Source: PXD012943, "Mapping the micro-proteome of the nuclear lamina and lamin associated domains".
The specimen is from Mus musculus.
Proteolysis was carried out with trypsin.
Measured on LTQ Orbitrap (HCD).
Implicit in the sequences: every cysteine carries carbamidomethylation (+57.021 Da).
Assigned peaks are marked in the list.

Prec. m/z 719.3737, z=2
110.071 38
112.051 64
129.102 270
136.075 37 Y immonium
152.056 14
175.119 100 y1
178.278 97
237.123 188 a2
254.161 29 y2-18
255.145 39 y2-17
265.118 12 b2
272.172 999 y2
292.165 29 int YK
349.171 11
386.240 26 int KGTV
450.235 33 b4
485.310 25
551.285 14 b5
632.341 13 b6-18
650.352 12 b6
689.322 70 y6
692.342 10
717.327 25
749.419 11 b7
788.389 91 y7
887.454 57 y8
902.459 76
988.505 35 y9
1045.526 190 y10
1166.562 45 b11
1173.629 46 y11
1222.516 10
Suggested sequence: TYKGTVVSSQDPR
ID confidence: 0.99
Formula: C61H100N18O22; Monoisotopic mass: 1436.7260 Da; Error: +4.8 ppm; Matched intensity: 76%; Bonds covered: 8 of 12; Species: Mus musculus; Residues whose order the peaks leave open: T1-Y2, S8-D11